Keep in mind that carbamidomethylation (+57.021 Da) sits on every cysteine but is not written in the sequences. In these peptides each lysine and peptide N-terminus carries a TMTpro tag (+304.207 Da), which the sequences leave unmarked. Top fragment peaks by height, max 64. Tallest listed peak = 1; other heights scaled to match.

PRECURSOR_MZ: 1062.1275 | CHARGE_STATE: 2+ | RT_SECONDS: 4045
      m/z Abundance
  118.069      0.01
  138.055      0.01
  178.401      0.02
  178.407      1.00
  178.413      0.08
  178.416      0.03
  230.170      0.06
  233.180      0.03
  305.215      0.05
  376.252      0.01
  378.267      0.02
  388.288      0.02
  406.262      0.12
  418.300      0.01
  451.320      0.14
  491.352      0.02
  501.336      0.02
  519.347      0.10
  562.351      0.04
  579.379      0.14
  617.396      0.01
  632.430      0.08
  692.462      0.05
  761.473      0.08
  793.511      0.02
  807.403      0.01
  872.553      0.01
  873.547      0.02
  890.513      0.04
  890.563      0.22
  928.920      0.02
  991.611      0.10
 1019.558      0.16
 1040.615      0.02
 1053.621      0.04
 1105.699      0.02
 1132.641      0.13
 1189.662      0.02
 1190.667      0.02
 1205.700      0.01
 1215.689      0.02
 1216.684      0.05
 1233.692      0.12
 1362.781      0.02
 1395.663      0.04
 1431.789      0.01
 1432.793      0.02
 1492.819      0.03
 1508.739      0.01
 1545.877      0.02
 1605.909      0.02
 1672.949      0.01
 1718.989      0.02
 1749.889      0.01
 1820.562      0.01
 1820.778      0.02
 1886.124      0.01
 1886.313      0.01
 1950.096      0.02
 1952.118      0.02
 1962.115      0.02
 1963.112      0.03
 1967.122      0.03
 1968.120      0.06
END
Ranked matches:
1) TILEEEITPTIQK - 0.99
Theoretical neutral mass: 2122.2382 Da
Error: +1.0 ppm
Intensity explained: 48%
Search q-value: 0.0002
Protein: Structural maintenance of chromosomes protein 2 (SMC2, O95347)
Organism: Homo sapiens
Order taken from the database: none
Interpreted peaks: y1 = 451.320, y2 = 579.379, y3 = 692.462, y4 = 793.511, y5 = 890.563, y6 = 991.611, y9 = 1362.781, b1 = 406.262, b2 = 519.347, b3 = 632.430, b4 = 761.473, b5 = 890.513, b6 = 1019.558, b7 = 1132.641, b8 = 1233.692, b10 = 1431.789, y2-NH3 = 562.351, y5-H2O = 872.553, b2-H2O = 501.336, b8-H2O = 1215.689, a1 = 378.267, a2 = 491.352, a8 = 1205.700, precursor-NH3(2+) = 1053.621, whole tag = 305.215, b10 isotope = 1432.793

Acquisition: Sampled organism(s): Homo sapiens. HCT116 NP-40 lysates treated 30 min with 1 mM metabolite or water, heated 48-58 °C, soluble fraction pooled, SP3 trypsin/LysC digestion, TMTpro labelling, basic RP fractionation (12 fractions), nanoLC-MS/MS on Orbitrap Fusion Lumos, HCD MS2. The sample: strain: HCT116; material: cell lysate; extract: soluble fraction after 48-58 °C heat gradient; multiplexed treatments: water control, O-acetyl-ADP-ribose, ADP-ribose, nicotinamide, NAD, AMP (1 mM each). Peptides were generated by digestion with trypsin. The fragmentation method was HCD, and the measurements were made on Orbitrap Fusion Lumos.